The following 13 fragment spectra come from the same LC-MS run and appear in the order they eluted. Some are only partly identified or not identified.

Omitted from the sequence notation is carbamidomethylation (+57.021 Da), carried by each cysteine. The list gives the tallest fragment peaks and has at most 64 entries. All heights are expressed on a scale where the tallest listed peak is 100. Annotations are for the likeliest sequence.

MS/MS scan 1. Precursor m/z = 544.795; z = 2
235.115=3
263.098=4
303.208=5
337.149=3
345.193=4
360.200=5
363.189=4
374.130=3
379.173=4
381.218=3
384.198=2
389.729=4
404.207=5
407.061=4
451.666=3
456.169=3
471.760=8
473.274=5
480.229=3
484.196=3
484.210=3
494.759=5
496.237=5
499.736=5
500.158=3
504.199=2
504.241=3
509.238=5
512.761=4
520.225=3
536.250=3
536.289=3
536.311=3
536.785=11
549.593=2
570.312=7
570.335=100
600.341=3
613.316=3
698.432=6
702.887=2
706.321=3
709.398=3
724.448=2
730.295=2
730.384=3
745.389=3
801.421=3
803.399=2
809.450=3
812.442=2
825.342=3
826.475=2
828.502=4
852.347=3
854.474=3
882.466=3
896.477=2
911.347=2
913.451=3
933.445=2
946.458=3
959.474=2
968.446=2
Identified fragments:
* 473.274 = y4
* 570.335 = y5 +P
* 826.475 = y7 +QK
* 263.098 = b2 +FD
* 809.450 = y7-NH3
* 374.130 = b3-NH3
Candidate sequences:
1) FDQKPGLQR (very likely)
Monoisotopic mass: 1087.5774 Da
Backbone bonds with an ion: 3 of 8
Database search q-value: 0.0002
Species: Homo sapiens

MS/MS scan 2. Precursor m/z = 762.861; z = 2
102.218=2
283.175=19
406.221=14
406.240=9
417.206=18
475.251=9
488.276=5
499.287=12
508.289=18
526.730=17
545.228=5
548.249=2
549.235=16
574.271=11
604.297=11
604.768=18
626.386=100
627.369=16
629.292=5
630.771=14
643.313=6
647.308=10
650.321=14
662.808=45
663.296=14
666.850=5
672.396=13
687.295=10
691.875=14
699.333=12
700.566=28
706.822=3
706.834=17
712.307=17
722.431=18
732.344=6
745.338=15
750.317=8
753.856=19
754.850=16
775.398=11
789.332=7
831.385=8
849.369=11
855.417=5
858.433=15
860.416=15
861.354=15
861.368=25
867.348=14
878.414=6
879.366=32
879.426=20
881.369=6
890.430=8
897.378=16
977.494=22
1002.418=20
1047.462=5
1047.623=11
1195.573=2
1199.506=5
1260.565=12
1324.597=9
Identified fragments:
* 750.317 = y7
* 878.414 = y8 +K
* 977.494 = y9 +V
* 1324.597 = y12 +MSE
* 662.808 = y12++
* 548.249 = b5
* 647.308 = b6 +V
* 775.398 = b7 +K
* 890.430 = b8 +D
* 860.416 = y8-H2O
* 629.292 = b6-H2O
* 1260.565 = b12-NH3
* 630.771 = b12-NH3++
* 753.856 = prec-H2O++
Candidate sequences:
1) LSMSEVKDDNSATK (very likely)
Monoisotopic mass: 1523.7137 Da
Backbone bonds with an ion: 5 of 13
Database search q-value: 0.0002
Species: Homo sapiens

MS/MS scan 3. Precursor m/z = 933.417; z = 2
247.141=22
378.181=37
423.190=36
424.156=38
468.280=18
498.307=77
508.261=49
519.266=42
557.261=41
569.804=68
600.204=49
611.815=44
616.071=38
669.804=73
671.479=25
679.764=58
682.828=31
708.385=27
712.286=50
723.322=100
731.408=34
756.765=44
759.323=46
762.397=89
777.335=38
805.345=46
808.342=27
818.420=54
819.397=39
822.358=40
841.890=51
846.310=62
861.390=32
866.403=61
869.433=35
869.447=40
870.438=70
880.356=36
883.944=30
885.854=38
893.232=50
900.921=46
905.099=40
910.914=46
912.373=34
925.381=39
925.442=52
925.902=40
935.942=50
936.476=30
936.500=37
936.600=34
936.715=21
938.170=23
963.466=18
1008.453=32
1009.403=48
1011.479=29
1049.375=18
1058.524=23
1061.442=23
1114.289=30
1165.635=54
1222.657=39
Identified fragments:
* 808.342 = y8
* 1008.453 = y10 +SL
* 557.261 = b5
* 759.323 = b7 +SD
* 1058.524 = b10 +VSL
Candidate sequences:
1) RSPTDSDVSLDSEDSGAK (toss-up)

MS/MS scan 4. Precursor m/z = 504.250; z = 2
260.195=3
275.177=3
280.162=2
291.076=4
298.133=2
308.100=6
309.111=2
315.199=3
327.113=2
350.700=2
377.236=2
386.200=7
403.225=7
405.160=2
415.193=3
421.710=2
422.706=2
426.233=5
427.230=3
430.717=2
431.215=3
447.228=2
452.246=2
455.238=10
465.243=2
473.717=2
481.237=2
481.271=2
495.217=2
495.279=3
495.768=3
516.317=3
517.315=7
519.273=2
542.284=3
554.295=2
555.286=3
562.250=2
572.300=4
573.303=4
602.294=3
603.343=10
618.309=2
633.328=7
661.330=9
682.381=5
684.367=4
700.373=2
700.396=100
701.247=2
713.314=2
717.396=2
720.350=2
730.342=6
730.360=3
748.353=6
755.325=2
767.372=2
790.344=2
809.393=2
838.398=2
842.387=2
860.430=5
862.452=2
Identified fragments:
* 403.225 = y4
* 516.317 = y5 +I
* 603.343 = y6 +S
* 700.396 = y7 +P
* 350.700 = y7++
* 860.430 = y8 +C
* 430.717 = y8++
* 308.100 = b2 +FC
* 405.160 = b3 +P
* 790.344 = b7
* 386.200 = y4-NH3
* 682.381 = y7-H2O
* 421.710 = y8-H2O++
* 426.233 = PSIQ internal
Candidate sequences:
1) FCPSIQGAK (near certain)
Monoisotopic mass: 1006.4906 Da
Backbone bonds with an ion: 6 of 8
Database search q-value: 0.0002
Species: Homo sapiens

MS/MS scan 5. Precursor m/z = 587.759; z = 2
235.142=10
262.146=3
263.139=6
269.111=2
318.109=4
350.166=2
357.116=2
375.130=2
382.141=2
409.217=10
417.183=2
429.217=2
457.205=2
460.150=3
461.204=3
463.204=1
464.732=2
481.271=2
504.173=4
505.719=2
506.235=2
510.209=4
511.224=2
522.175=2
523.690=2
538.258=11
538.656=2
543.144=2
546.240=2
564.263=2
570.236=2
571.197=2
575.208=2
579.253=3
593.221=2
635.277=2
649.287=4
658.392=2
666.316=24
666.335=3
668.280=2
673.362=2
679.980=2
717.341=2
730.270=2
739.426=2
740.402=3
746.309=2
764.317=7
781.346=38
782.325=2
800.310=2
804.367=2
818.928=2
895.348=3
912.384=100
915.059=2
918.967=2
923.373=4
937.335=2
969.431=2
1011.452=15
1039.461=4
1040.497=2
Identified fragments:
* 262.146 = y2 +SR
* 409.217 = y3 +F
* 538.258 = y4 +E
* 666.316 = y5 +Q
* 781.346 = y6 +D
* 912.384 = y7 +M
* 1011.452 = y8 +V
* 506.235 = y8++
* 263.139 = b2 +YV
* 649.287 = y5-NH3
* 764.317 = y6-NH3
* 895.348 = b7-H2O
* 235.142 = a2
* 579.253 = prec-NH3++
* 375.130 = MDQ internal
* 504.173 = MDQE internal
Candidate sequences:
1) YVMDQEFSR (near certain)
Monoisotopic mass: 1173.5125 Da
Backbone bonds with an ion: 7 of 8
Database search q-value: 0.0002
Species: Homo sapiens

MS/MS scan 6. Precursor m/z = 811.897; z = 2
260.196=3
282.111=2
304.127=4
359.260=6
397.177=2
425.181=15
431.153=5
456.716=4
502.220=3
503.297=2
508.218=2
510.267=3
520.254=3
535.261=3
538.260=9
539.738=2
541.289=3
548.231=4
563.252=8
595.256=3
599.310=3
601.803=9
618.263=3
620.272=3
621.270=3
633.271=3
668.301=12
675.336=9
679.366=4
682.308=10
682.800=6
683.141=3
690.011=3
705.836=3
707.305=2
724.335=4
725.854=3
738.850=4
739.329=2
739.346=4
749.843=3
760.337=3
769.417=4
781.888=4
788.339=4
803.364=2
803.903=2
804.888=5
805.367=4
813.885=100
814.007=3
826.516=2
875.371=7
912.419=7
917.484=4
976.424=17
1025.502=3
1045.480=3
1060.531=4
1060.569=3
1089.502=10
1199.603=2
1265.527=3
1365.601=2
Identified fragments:
* 260.196 = y2 +LK
* 359.260 = y3 +V
* 769.417 = y7
* 1060.531 = y10 +GSF
* 599.310 = y11++ +H
* 563.252 = b5
* 620.272 = b6 +G
* 707.305 = b7 +S
* 539.738 = b10++ +FHS
* 682.308 = b13++ +ADV
* 738.850 = b14++ +L
* 535.261 = a5
* 739.346 = b14++ isotope
Candidate sequences:
1) (pyro)-QNSLHGSFHSADVLK (very likely)
Monoisotopic mass: 1621.7849 Da
Backbone bonds with an ion: 9 of 14
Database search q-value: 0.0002
Species: Homo sapiens

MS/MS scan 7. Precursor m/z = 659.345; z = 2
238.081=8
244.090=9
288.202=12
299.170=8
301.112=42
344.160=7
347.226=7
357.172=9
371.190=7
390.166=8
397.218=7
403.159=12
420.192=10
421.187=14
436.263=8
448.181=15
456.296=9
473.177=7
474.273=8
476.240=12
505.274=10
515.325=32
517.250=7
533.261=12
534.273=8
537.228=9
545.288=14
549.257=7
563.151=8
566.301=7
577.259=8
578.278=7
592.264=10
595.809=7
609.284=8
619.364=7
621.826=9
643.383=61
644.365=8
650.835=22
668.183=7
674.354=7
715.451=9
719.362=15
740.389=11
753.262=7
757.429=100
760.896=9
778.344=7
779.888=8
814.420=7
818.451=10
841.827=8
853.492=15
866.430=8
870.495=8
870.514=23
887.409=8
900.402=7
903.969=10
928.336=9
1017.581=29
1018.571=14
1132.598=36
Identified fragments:
* 757.429 = y6
* 870.514 = y7 +L
* 1017.581 = y8 +F
* 1132.598 = y9 +D
* 301.112 = b3 +QGD
* 448.181 = b4 +F
* 853.492 = y7-NH3
* 650.835 = prec-NH3++
Candidate sequences:
1) QGDFLHFLNVK (very likely)
Monoisotopic mass: 1316.6877 Da
Backbone bonds with an ion: 4 of 10
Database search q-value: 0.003
Species: Homo sapiens

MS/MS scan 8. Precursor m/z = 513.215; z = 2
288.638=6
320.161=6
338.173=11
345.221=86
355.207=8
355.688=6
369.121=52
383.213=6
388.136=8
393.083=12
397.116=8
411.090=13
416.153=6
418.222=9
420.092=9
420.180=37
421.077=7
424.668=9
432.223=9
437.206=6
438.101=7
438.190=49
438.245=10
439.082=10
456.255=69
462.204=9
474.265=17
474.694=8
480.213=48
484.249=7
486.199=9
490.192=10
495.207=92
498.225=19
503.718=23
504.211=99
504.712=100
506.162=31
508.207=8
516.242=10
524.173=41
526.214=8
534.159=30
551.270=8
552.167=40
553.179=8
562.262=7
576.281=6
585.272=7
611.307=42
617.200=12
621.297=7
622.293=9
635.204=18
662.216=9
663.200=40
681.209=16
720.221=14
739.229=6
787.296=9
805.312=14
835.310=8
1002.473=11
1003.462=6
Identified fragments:
* 345.221 = y3 +GLR
* 474.265 = y4 +E
* 552.167 = b4
* 681.209 = b5 +E
* 456.255 = y4-H2O
* 534.159 = b4-H2O
* 663.200 = b5-H2O
* 720.221 = b6-H2O
* 504.211 = prec-H2O++
* 504.712 = prec-NH3++
Candidate sequences:
1) EFDCEGLR (toss-up)

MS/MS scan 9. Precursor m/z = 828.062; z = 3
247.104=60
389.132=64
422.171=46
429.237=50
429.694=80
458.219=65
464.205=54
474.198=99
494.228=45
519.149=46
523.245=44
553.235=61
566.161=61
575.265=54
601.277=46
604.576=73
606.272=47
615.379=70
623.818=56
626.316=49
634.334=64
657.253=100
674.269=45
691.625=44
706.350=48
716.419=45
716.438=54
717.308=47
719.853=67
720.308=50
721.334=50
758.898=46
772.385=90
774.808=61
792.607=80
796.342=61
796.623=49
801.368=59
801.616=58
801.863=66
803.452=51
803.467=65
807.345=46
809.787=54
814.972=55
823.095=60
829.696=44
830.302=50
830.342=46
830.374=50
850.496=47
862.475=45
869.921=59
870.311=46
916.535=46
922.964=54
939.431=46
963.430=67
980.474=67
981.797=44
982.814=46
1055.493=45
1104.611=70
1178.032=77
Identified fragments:
* 615.379 = y5
* 716.438 = y6 +T
* 803.467 = y7 +S
* 916.535 = y8 +L
* 1104.611 = y10 +TS
* 674.269 = b6
* 623.818 = y11-H2O++
Candidate sequences:
1) TQEDAEAICSLCTSLSTQQIVK (very likely)
Monoisotopic mass: 2481.1727 Da
Backbone bonds with an ion: 6 of 21
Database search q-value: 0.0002
Species: Homo sapiens

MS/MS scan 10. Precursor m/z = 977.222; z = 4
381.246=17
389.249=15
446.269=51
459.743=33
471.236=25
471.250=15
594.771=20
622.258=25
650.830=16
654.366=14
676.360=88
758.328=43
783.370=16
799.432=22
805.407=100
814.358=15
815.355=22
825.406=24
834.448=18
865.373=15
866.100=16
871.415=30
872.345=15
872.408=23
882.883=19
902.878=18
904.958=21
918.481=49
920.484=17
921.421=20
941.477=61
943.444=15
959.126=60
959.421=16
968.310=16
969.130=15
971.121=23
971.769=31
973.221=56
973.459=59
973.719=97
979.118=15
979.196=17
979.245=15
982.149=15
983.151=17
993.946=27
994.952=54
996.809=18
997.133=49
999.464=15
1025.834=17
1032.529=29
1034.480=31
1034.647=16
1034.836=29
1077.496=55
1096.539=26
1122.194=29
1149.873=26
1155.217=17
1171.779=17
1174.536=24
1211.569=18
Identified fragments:
* 389.249 = y3 +LTR
* 446.269 = y4 +G
* 676.360 = y6 +ET
* 805.407 = y7 +E
* 918.481 = y8 +L
* 459.743 = y8++
* 1032.529 = y9 +N
* 783.370 = y13++
* 982.149 = y26+++
* 622.258 = b5
* 996.809 = b26+++
* 1034.480 = b27+++ +L
* 1077.496 = b28+++ +E
Candidate sequences:
1) (pyro)-QMELHPDKPPILLVAGKDDMEMCELNLEETGLTR (very likely)
Monoisotopic mass: 3904.8719 Da
Backbone bonds with an ion: 9 of 33
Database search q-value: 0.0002
Species: Homo sapiens

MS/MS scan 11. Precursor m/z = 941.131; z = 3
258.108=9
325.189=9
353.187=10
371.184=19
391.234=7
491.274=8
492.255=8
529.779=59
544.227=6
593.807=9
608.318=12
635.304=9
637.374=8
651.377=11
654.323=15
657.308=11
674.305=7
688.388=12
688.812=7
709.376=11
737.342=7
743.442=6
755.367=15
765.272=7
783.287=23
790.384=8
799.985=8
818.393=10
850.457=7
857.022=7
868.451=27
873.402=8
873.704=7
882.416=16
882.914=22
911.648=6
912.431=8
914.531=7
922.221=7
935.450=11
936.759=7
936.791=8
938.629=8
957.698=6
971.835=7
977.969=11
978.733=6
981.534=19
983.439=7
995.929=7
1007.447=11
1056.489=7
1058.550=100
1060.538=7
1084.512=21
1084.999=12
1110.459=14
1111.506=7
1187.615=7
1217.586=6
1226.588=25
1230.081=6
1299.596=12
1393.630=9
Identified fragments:
* 688.388 = y6
* 1058.550 = y9 +PCI
* 529.779 = y9++
* 593.807 = y10++ +Q
* 258.108 = b2 +EQ
* 654.323 = b5 +IPW
* 755.367 = b6 +T
* 868.451 = b7 +L
* 981.534 = b8 +I
* 1217.586 = y20-NH3++
* 935.450 = prec-NH3+++
Candidate sequences:
1) EQIPWTLIDFYDNQPCIDLIEAK (very likely)
Monoisotopic mass: 2820.3680 Da
Backbone bonds with an ion: 8 of 22
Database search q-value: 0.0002
Species: Homo sapiens

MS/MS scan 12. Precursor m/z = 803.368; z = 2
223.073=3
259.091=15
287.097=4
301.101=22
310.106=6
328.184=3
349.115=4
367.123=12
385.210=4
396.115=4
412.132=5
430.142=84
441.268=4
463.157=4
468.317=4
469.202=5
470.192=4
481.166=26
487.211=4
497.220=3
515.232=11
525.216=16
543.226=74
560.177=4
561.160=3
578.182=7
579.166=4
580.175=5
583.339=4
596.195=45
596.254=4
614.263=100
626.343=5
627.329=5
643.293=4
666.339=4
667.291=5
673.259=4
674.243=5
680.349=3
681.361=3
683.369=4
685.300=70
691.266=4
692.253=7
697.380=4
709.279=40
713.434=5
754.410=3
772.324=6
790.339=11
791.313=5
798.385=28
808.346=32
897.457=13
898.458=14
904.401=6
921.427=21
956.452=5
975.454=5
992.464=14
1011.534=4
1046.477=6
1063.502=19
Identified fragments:
* 808.346 = y6
* 921.427 = y7 +L
* 992.464 = y8 +A
* 614.263 = b6
* 685.300 = b7 +A
* 798.385 = b8 +L
* 790.339 = y6-H2O
* 791.313 = y6-NH3
* 904.401 = y7-NH3
* 975.454 = y8-NH3
* 596.254 = b6-H2O
* 667.291 = b7-H2O
Candidate sequences:
1) CAEVGPALCRGMER (toss-up)

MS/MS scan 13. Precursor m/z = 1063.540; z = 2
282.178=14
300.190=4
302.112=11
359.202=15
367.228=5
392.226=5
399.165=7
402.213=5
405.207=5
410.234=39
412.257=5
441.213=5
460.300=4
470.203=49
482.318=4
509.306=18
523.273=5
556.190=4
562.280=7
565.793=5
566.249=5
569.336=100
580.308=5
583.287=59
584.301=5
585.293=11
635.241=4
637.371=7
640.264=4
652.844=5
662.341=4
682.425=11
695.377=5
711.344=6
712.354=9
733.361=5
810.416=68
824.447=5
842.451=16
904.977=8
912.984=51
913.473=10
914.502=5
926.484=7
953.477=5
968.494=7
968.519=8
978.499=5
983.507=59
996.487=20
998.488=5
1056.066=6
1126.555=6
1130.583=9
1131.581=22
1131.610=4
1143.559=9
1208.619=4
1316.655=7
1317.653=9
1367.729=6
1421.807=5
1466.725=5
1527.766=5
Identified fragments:
* 359.202 = y3 +SPR
* 569.336 = y5 +PL
* 682.425 = y6 +L
* 926.484 = y8 +ED
* 983.507 = y9 +G
* 1130.583 = y10 +F
* 565.793 = y10++
* 1316.655 = y11 +W
* 912.984 = y16++
* 302.112 = b2 +(ac)-MQ
* 399.165 = b3 +P
* 470.203 = b4 +A
* 583.287 = b5 +I
* 711.344 = b6 +Q
* 810.416 = b7 +V
* 996.487 = b8 +W
* 1143.559 = b9 +F
* 968.494 = y17-NH3++
* 282.178 = PAI internal
* 410.234 = QPAI internal
* 509.306 = PAIQV internal
* 1317.653 = y11 isotope
Candidate sequences:
1) (ac)-MQPAIQVWFGEDLPLSPR (near certain)
Monoisotopic mass: 2125.0666 Da
Backbone bonds with an ion: 12 of 17
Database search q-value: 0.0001
Species: Homo sapiens

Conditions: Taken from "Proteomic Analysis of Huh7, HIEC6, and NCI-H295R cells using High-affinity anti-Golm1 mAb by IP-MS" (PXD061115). The sample was taken from Homo sapiens. Sample conditions: strain: NCI-H295R; treatment: control IgG pull-down; extract: immunoprecipitation. Peptides were produced with trypsin as the protease. Data acquired on Bruker Daltonics timsTOF series.